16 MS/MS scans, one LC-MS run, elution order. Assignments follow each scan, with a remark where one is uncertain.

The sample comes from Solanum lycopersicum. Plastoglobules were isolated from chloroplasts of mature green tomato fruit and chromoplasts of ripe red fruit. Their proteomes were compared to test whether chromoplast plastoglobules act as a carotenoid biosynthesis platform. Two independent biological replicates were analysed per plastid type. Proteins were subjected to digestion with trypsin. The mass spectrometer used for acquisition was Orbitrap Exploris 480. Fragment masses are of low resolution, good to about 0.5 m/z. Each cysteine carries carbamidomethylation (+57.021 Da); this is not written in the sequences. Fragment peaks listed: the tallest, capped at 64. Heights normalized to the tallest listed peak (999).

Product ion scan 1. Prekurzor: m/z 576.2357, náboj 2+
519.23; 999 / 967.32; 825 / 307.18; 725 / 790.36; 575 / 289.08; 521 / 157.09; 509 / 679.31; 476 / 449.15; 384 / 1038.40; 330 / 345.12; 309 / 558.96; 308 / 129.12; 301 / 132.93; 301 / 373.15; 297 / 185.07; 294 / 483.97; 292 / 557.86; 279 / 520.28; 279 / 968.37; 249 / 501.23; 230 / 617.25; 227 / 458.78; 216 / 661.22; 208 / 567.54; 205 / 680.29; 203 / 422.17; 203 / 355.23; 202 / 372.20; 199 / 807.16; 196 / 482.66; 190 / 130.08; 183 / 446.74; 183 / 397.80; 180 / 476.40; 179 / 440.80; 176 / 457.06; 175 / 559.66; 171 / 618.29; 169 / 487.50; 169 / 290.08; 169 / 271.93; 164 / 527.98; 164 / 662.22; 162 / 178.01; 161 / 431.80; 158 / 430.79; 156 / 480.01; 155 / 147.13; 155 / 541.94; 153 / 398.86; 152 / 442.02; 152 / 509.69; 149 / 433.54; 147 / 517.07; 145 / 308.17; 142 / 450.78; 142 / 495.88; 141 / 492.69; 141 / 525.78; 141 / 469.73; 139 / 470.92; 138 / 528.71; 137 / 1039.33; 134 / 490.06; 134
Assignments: y1-H2O (129.12) | y1 (147.13) | a2 (157.09) | b2 (185.07) | y2-H2O (289.08) | y2 (307.18) | b3 (345.12) | y3 (422.17) | y4-H2O (501.23) | y4 (519.23) | y4 iso1 (520.28) | y5-H2O (661.22) | y5 (679.31) | y5 iso1 (680.29) | y7 (967.32) | y7 iso1 (968.37) | y8 (1038.40) | y8 iso1 (1039.33)
Interpretation: LACQCPDCK, secure, 99%

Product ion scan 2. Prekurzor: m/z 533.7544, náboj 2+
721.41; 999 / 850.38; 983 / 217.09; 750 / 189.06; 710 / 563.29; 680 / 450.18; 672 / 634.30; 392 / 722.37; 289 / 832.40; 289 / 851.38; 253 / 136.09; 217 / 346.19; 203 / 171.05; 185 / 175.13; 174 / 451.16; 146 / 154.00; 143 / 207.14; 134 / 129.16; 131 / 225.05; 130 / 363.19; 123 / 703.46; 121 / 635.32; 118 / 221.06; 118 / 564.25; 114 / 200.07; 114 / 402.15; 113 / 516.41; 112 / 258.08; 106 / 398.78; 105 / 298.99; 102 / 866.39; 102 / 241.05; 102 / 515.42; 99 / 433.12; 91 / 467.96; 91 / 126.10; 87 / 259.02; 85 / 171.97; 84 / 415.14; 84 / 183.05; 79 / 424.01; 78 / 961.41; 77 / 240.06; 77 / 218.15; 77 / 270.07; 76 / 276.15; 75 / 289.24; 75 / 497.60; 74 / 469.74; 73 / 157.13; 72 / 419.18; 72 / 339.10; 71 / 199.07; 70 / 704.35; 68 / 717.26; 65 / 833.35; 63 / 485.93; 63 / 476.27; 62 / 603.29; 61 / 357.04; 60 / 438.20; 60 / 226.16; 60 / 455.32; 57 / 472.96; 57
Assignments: y1-H2O (157.13) | y1 (175.13) | a2 (189.06) | b2-H2O (199.07) | b2-NH3 (200.07) | b2 (217.09) | y2-H2O (258.08) | y2 (276.15) | b3 or y3-NH3 (346.19) | y3 (363.19) | b4-H2O (415.14) | b4 (433.12) | y4 (450.18) | y4 iso1 (451.16) | a5 (476.27) | y5 (563.29) | y5 iso1 (564.25) | y6 (634.30) | y6 iso1 (635.32) | y7 (721.41) | y7 iso1 (722.37) | y8-H2O (832.40) | y8 (850.38) | y8 iso1 (851.38) | y9-H2O (961.41)
Interpretation: SEESAISSTR, secure, 99%

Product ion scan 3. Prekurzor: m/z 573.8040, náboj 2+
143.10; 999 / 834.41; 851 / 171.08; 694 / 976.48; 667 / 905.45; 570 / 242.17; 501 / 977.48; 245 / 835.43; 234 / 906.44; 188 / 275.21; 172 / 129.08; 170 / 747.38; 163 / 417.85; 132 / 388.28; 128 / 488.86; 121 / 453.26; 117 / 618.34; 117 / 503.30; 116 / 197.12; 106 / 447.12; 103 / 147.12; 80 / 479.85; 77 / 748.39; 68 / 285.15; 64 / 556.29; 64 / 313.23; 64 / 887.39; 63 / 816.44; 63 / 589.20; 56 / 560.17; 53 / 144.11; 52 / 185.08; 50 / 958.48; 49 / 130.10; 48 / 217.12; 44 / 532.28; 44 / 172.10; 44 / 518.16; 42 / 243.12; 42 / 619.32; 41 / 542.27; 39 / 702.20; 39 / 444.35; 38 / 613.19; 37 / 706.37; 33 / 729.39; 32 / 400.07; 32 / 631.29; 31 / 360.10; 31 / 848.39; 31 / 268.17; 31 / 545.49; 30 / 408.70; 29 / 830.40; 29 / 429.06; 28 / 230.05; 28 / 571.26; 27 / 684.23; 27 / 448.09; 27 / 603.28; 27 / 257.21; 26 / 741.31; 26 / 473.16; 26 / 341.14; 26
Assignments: y1-H2O (129.08) | a2 (143.10) | y1 (147.12) | b2 (171.08) | b3 (242.17) | y2-H2O (257.21) | y2 (275.21) | a4 (285.15) | b4 (313.23) | y3 (388.28) | y7^2 (417.85) | y8^2 (453.26) | y9^2 (488.86) | y4 (503.30) | y5 (618.34) | y5 iso1 (619.32) | y6-H2O (729.39) | b8-H2O (741.31) | y6 (747.38) | y6 iso1 (748.39) | y7-H2O (816.44) | y7 (834.41) | y7 iso1 (835.43) | y8-H2O (887.39) | y8 (905.45) | y8 iso1 (906.44) | y9-H2O (958.48) | y9 (976.48) | y9 iso1 (977.48)
Interpretation: GLAASEDDLKK, secure, 99%

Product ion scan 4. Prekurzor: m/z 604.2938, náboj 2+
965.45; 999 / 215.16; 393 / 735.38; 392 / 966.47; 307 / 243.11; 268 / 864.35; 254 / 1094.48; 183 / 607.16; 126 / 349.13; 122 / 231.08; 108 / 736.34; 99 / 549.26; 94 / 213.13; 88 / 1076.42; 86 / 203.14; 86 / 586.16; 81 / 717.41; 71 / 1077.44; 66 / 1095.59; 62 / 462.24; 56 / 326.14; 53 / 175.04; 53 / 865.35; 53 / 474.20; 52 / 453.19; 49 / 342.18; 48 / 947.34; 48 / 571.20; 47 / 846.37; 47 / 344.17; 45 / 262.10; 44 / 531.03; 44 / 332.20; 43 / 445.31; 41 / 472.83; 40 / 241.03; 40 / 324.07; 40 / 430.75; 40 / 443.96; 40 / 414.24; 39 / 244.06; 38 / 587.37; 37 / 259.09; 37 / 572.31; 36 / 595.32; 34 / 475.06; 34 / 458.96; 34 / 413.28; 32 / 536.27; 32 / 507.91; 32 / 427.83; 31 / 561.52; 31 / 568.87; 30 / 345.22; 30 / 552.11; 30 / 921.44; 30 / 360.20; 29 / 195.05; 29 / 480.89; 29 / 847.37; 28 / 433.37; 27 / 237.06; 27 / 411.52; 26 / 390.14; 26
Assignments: y1 (175.04) | a2 (215.16) | b2 (243.11) | y2 (262.10) | b3-H2O (326.14) | y3-NH3 (332.20) | b3 (344.17) | y3 (349.13) | y4 (462.24) | y5 (549.26) | precursor-H2O^2 (595.32) | y7-H2O (717.41) | y7 (735.38) | y7 iso1 (736.34) | y8-H2O (846.37) | y8 (864.35) | y8 iso1 (865.35) | y9-H2O (947.34) | y9 (965.45) | y9 iso1 (966.47) | y10-H2O (1076.42) | y10 (1094.48) | y10 iso1 (1095.59)
Interpretation: IETEEGSISSR, secure, 99%

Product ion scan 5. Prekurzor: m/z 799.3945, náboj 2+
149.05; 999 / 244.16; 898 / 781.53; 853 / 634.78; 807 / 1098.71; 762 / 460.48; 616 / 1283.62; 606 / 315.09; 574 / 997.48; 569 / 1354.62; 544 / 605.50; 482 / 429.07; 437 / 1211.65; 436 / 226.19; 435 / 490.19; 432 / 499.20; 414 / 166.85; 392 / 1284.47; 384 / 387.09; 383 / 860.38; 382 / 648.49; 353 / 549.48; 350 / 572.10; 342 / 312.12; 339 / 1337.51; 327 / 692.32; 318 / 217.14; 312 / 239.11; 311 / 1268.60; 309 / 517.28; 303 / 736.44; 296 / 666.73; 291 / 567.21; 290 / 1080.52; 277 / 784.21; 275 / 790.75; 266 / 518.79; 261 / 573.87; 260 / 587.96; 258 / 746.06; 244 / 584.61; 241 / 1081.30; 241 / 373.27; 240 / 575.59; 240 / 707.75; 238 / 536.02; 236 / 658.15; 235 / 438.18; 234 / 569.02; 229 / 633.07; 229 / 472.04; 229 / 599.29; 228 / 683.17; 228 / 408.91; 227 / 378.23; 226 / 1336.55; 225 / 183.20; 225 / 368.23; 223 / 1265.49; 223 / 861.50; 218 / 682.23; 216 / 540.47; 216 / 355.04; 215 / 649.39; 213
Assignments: b2 (217.14) | y2-H2O (226.19) | y2 (244.16) | b3-H2O (312.12) | y3 (315.09) | b4 (387.09) | y9^2 or y5-H2O (499.20) | y5 (517.28) | y12^2 (634.78) | y8 (860.38) | y8 iso1 (861.50) | y9 (997.48) | y10-H2O (1080.52) | y10 (1098.71) | y11 (1211.65) | b12-H2O (1265.49) | y12 (1268.60) | b12 (1283.62) | b12 iso1 (1284.47) | b13-H2O (1336.55) | b13 (1354.62)
Interpretation: DTLGLTHTNQSDAPK, secure, 99%

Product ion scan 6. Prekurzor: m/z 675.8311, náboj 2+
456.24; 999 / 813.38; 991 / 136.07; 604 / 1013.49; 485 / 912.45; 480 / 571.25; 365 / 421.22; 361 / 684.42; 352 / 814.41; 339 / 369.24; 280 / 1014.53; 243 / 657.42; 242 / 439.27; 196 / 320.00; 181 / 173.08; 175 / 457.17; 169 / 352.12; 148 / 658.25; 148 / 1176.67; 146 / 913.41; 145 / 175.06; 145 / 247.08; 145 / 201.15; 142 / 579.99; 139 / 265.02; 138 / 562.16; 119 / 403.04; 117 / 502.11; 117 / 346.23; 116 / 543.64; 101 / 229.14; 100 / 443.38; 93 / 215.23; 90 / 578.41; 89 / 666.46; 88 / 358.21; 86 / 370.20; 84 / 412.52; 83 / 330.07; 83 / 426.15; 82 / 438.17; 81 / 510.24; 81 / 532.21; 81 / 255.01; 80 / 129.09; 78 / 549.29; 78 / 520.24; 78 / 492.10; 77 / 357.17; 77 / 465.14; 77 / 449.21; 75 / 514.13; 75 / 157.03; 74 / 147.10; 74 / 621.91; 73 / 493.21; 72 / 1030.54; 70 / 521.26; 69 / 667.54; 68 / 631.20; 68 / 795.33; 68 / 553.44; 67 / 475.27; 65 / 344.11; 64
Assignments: imm. Y (136.07) | a2 (147.10) | b2-H2O (157.03) | b2 or y1 (175.06) | y3-NH3 (352.12) | y3 (369.24) | y3 iso1 (370.20) | b4-H2O (421.22) | y4-H2O (438.17) | b4 or y4-NH3 (439.27) | y4 (456.24) | y4 iso1 (457.17) | a5 (510.24) | b5-H2O (520.24) | y5 (571.25) | y6 (684.42) | y7-H2O (795.33) | y7 (813.38) | y7 iso1 (814.41) | y8 (912.45) | y8 iso1 (913.41) | y9 (1013.49) | y9 iso1 (1014.53) | y10 (1176.67)
Interpretation: SSYTVEIDSPPR, secure, 99%

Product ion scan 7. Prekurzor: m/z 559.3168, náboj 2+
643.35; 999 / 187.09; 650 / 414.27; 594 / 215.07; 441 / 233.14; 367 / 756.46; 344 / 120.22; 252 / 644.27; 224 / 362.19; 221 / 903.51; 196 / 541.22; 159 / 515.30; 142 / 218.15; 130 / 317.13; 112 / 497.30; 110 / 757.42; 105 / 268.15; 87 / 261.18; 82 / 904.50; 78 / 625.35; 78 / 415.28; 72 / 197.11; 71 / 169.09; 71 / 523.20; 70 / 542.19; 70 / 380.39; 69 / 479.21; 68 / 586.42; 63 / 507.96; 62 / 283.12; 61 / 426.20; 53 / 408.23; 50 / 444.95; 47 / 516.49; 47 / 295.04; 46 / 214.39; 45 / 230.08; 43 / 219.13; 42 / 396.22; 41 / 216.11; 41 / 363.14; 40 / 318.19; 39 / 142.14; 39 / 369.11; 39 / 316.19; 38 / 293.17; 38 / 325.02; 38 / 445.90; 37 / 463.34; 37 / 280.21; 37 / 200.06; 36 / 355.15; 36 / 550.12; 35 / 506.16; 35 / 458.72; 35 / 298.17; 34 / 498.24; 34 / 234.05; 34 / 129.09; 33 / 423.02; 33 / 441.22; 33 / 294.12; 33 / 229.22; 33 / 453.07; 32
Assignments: imm. F (120.22) | y1-H2O (129.09) | a2 (187.09) | b2-H2O (197.11) | b2 (215.07) | y2 (218.15) | y3 (317.13) | b3 (362.19) | b3 iso1 (363.14) | y4-H2O (396.22) | y4 (414.27) | y4 iso1 (415.28) | y5-H2O (497.30) | y5 (515.30) | y5 iso1 (516.49) | y6 (586.42) | y7-H2O (625.35) | y7 (643.35) | y7 iso1 (644.27) | y8 (756.46) | y8 iso1 (757.42) | y9 (903.51) | y9 iso1 (904.50)
Interpretation: DVFIGATPVAK, secure, 99%

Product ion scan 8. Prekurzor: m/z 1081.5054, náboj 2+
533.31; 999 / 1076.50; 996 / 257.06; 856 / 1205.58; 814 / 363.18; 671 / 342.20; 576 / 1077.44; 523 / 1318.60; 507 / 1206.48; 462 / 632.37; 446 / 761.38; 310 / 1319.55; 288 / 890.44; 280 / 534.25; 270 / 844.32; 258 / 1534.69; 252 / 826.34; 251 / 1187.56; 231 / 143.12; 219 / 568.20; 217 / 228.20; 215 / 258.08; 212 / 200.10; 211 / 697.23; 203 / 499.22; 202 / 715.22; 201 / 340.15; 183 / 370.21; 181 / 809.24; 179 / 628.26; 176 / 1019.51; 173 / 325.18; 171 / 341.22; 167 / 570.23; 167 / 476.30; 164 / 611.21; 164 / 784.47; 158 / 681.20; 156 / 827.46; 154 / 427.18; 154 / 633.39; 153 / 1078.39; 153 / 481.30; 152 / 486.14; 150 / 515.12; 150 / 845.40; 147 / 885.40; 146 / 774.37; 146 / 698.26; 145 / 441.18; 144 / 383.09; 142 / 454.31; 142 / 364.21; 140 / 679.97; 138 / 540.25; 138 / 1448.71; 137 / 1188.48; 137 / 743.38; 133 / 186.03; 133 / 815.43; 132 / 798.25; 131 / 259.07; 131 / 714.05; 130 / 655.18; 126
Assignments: b2 (143.12) | b3 (257.06) | a4 (342.20) | y3 (363.18) | y3 iso1 (364.21) | b4 (370.21) | y4 (476.30) | b5-H2O (481.30) | b5 (499.22) | y5 (533.31) | y5 iso1 (534.25) | b6-NH3 (611.21) | b6 (628.26) | y6 (632.37) | y6 iso1 (633.39) | b7-H2O (697.23) | b7 (715.22) | y7-H2O (743.38) | y7 (761.38) | b8-H2O (826.34) | b8-H2O iso1 (827.46) | b8 (844.32) | b8 iso1 (845.40) | y8 (890.44) | y9 (1019.51) | y10 (1076.50) | y10 iso1 (1077.44) | y11-H2O (1187.56) | y11 (1205.58) | y11 iso1 (1206.48) | y12 (1318.60) | y12 iso1 (1319.55) | y14 (1534.69)
Interpretation: AANIEESEIEGEEEVGISEK, secure, 99%

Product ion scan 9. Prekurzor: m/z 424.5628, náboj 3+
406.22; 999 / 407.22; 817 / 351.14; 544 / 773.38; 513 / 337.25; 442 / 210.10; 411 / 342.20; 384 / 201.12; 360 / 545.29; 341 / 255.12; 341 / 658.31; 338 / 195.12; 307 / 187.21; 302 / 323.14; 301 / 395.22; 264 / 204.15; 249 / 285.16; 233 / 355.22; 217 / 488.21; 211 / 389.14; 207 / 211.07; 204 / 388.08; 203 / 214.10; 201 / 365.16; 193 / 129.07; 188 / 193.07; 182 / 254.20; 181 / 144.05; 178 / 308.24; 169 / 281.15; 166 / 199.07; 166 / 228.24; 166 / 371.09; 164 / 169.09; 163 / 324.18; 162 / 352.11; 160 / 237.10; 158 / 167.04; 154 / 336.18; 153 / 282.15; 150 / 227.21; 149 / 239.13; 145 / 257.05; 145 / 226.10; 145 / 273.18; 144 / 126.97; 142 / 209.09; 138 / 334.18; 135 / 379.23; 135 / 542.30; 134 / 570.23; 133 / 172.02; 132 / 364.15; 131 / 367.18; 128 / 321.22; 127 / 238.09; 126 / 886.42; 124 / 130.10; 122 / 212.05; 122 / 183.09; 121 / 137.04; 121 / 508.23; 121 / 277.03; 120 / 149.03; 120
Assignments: y1-H2O (129.07) | a2 (144.05) | b2 (172.02) | y2 (204.15) | b3-H2O (255.12) | b3 or y5^2 (273.18) | y3-NH3 or y9^3 (334.18) | y3 (351.14) | y3 iso1 (352.11) | b7-H2O^2 (355.22) | b7^2 (364.15) | y4 (488.21) | y5 (545.29) | y6 (658.31) | y7 (773.38) | y8 (886.42)
Interpretation: NGTIIDLGHFGK, probable, 90%

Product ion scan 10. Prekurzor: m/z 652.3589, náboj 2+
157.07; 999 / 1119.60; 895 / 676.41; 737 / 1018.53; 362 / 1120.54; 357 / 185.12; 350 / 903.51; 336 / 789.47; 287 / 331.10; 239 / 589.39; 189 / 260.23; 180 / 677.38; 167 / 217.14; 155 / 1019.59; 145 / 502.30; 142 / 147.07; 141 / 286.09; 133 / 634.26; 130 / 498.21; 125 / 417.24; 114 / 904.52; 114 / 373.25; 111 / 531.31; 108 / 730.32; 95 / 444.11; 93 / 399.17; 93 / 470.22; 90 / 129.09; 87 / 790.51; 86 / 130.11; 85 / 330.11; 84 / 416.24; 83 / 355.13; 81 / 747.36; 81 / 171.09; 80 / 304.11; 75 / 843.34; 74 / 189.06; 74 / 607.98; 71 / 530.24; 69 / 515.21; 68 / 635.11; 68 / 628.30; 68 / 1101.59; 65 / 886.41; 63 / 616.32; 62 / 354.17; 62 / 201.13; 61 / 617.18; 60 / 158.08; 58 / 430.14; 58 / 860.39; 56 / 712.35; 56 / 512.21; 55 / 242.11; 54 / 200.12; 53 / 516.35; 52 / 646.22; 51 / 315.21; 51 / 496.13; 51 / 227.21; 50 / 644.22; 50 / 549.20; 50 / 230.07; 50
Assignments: y1-H2O (129.09) | y1 (147.07) | a2 (157.07) | b2 (185.12) | y2-H2O (242.11) | y2 (260.23) | b3 (286.09) | y3 (373.25) | b5-NH3 (498.21) | y4 (502.30) | b5 (515.21) | y5 (589.39) | b6 (628.30) | y6 (676.41) | y6 iso1 (677.38) | y7 (789.47) | y7 iso1 (790.51) | y8-NH3 (886.41) | y8 (903.51) | y8 iso1 (904.52) | y9 (1018.53) | y9 iso1 (1019.59) | y10-H2O (1101.59) | y10 (1119.60) | y10 iso1 (1120.54)
Interpretation: AITDNISSEILK, secure, 99%

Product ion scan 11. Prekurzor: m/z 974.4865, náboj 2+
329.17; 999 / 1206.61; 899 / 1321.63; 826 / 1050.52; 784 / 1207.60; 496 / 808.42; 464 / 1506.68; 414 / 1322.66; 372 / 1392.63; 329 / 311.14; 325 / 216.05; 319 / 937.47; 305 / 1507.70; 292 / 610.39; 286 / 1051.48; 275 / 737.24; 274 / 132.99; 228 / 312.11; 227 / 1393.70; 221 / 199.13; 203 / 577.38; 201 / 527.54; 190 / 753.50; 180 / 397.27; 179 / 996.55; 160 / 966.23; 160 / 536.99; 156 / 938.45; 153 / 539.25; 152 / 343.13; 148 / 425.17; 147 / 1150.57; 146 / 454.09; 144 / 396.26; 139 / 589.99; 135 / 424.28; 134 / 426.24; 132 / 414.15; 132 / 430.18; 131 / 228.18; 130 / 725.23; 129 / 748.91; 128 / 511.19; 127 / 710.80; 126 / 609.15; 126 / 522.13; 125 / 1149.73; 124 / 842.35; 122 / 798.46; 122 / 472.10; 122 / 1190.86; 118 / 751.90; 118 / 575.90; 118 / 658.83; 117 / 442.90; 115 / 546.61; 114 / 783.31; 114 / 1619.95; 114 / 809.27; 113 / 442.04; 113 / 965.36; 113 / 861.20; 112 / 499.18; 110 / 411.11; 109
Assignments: b2-NH3 (199.13) | b2 (216.05) | b3-H2O or y3-H2O (311.14) | y3 or b3 (329.17) | b4-H2O (424.28) | b4-NH3 (425.17) | y4 (430.18) | b5-NH3 (539.25) | y5 (577.38) | b6-NH3 (610.39) | y6 (737.24) | y7 (808.42) | y7 iso1 (809.27) | y8 (937.47) | y8 iso1 (938.45) | precursor-H2O^2 (965.36) | y9 (1050.52) | y9 iso1 (1051.48) | y11 (1206.61) | y11 iso1 (1207.60) | y12 (1321.63) | y12 iso1 (1322.66) | y13 (1392.63) | y13 iso1 (1393.70) | y14 (1506.68) | y14 iso1 (1507.70)
Interpretation: QSLINADGVIEACFTPGR, secure, 99%

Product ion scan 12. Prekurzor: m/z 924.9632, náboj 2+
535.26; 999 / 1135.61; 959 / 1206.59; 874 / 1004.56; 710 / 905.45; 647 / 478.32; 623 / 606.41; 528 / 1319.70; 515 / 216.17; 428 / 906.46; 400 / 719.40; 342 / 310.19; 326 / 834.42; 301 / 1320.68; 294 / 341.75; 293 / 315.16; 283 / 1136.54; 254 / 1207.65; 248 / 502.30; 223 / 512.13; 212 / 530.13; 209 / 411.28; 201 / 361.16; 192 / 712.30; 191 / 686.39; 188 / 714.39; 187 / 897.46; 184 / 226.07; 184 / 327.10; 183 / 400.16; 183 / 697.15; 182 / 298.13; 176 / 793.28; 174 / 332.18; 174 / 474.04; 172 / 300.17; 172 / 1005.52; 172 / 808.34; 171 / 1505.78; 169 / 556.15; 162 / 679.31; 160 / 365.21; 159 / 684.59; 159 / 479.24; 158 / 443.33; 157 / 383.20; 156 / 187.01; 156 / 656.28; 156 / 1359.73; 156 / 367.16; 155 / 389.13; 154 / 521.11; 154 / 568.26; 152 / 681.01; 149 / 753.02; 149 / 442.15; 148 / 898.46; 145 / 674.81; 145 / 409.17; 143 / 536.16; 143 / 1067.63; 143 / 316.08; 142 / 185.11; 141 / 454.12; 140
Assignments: b2 (216.17) | y2 (310.19) | b3-NH3 (327.10) | b4-H2O (383.20) | y4 (478.32) | y4 iso1 (479.24) | a5 (502.30) | b5-H2O (512.13) | b5 (530.13) | y5 (535.26) | y5 iso1 (536.16) | y11^2 (568.26) | y6 (606.41) | a7 (686.39) | b7 (714.39) | y7 (719.40) | y8 (834.42) | y9 (905.45) | y9 iso1 (906.46) | y10 (1004.56) | y10 iso1 (1005.52) | y11 (1135.61) | y11 iso1 (1136.54) | y12 (1206.59) | y12 iso1 (1207.65) | y13 (1319.70) | y13 iso1 (1320.68) | y15 (1505.78)
Interpretation: SQQGELAMVADLAGPAYK, secure, 99%

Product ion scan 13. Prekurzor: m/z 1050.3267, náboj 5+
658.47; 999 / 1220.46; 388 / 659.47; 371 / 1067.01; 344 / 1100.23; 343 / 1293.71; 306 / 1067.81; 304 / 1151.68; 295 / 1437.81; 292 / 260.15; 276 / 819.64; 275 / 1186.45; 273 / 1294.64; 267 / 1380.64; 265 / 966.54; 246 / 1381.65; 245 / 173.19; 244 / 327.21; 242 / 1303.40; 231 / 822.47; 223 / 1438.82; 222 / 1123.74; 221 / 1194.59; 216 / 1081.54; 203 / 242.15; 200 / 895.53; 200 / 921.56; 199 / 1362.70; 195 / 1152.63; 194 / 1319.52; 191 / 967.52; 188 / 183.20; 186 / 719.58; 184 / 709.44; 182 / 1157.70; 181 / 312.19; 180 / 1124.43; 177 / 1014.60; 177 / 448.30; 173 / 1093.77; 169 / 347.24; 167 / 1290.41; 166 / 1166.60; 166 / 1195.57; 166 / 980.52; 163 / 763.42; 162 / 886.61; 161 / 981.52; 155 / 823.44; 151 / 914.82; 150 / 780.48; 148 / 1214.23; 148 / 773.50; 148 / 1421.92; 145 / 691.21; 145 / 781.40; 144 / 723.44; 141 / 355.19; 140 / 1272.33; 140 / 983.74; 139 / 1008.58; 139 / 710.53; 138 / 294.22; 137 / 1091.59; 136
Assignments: no ion series assigned
Interpretation: no reliable match

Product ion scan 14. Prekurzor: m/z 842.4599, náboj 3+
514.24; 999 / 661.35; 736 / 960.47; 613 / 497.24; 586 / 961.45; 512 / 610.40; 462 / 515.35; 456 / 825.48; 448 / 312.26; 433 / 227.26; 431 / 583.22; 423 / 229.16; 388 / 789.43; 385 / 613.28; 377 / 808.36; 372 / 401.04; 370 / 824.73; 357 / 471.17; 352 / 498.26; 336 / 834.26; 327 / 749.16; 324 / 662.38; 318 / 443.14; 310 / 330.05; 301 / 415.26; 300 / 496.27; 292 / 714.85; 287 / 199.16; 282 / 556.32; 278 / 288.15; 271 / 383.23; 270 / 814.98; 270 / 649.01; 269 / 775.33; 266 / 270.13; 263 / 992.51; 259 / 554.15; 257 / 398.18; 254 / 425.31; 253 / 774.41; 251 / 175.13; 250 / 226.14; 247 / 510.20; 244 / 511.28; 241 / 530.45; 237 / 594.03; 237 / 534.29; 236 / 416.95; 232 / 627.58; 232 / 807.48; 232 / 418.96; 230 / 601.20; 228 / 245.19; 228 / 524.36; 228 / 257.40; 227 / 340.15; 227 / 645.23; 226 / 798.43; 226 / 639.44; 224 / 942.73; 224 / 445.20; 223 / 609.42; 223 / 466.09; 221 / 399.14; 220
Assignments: y1 (175.13) | a2 (199.16) | b2 (227.26) | b4-H2O (383.23) | b5-H2O or y5-H2O (496.27) | y5 (514.24) | y5 iso1 (515.35) | b6-H2O (609.42) | y12^2 (645.23) | y6 (661.35) | y6 iso1 (662.38) | y7 (774.41) | y9 (960.47)
Interpretation: LISSLLPGQDVIESLGEIFPGNAR, probable, 90%

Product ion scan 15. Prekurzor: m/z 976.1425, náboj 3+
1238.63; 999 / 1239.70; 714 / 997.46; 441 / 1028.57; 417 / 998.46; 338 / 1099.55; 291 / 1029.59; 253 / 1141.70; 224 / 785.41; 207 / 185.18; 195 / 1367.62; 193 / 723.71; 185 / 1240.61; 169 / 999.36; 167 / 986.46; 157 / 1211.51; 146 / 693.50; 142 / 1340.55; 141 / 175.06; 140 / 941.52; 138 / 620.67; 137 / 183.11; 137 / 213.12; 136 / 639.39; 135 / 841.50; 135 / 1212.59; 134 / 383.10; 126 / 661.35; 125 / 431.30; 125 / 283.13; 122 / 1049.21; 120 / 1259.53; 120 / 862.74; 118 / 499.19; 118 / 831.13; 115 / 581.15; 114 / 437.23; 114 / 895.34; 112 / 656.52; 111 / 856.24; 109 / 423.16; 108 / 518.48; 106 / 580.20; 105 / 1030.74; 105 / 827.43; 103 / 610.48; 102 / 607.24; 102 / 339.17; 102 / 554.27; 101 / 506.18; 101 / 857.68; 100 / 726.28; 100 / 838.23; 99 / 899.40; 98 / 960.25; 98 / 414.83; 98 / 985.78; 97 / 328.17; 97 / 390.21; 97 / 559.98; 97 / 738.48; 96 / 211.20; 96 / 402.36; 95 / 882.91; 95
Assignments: y1 (175.06) | a2 (185.18) | b2 (213.12) | b3 (328.17) | y4 (580.20) | y5 (693.50) | a7 (827.43) | y7 (941.52) | b8 (986.46) | y8 (1028.57) | y8 iso1 (1029.59) | b9 (1099.55) | y9 (1141.70) | y10 or b21^2 (1238.63) | b10 (1259.53) | y11 or b23-H2O^2 (1367.62)
Interpretation: LVDEFNHMLCQATEPLSTFLEYIR, secure, 99%

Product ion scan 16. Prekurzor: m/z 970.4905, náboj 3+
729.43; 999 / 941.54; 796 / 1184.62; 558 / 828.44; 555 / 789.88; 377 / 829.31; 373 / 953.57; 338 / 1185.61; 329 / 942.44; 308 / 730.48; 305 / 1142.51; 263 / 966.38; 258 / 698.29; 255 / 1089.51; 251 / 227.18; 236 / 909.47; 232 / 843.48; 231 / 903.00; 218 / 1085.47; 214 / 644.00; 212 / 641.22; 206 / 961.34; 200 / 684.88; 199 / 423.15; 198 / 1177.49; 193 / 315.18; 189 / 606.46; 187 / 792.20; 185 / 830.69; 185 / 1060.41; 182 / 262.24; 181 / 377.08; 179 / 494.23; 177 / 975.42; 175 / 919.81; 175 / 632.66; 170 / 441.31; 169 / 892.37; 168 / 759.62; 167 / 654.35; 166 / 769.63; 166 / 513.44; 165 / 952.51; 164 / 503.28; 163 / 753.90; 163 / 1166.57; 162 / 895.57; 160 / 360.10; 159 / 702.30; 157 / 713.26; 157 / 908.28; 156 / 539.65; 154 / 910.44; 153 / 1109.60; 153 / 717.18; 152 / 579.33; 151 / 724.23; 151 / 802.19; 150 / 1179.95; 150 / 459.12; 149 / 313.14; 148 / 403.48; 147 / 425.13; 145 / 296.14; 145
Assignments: y2 (262.24) | b5 (360.10) | y4 (503.28) | y6 (729.43) | y6 iso1 (730.48) | b16^2 (789.88) | y7 (828.44) | y7 iso1 (829.31) | b18^2 (892.37) | y8 (941.54) | y8 iso1 (942.44) | b12 (1089.51) | y10-H2O (1109.60) | y11 (1184.62) | y11 iso1 (1185.61)
Interpretation: AGGSSVSTDLVDVENFFGSVIVPELQSR, probable, 90%